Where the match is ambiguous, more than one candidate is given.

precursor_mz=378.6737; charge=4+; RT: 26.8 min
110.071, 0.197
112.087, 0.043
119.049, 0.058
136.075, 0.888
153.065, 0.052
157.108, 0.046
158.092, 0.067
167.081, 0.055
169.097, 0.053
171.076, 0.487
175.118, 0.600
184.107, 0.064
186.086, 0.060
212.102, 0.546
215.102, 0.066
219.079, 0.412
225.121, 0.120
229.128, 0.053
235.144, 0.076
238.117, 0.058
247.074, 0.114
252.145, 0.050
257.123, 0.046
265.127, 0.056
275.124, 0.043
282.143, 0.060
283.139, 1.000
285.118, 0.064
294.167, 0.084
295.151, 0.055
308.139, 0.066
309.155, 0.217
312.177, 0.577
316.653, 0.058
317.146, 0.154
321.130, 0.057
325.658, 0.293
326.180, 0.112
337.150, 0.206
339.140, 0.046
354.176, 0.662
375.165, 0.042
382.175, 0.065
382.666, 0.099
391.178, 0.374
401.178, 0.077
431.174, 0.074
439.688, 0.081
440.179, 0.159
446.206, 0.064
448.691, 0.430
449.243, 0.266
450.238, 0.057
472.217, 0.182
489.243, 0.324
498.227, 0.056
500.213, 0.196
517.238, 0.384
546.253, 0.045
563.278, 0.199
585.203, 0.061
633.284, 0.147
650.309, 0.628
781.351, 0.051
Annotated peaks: y1 at 175.12; y2 at 312.18; y3(2+) at 225.12; y4 at 563.28; y4(2+) at 282.14; y5 at 650.31; y5(2+) at 325.66; y6 at 781.35; y6(2+) at 391.18; y7(2+) at 448.69; y8(2+) at 498.23; y10(4+) at 308.14; y12(3+) at 472.22; b2 at 212.10; b3 at 283.14; b4 at 354.18; b5 at 517.24; y1-H2O at 157.11; y1-NH3 at 158.09; y2-H2O at 294.17; y2-NH3 at 295.15; y4-NH3 at 546.25; y5-NH3 at 633.28; y5-H2O(2+) at 316.65; y5-NH3(2+) at 317.15; y6-H2O(2+) at 382.18; y6-NH3(2+) at 382.67; y7-H2O(2+) at 439.69; y7-NH3(2+) at 440.18; b3-H2O at 265.13; b4-NH3 at 337.15; b5-NH3 at 500.21; a2 at 184.11; a4 at 326.18; a5 at 489.24; int. NA at 186.09; int. VN(deam) at 215.10; int. MS at 219.08; int. N(deam)M at 247.07; int. NAA at 257.12; int. HH at 275.12; int. SNH-H2O at 321.13; int. SNH at 339.14; Imm-H at 110.07; Imm-R-NH3 at 112.09; Imm-Y at 136.08
Possible identities:
1) PNAAYVN(deam)MSNHHR, very strong
Calculated monoisotopic mass: 1510.6735 Da
Explained intensity: 85%
Protein's organism: Homo sapiens
Order not fixed by the main ion series: none

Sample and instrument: The sample was prepared from Homo sapiens. Frag. method: HCD.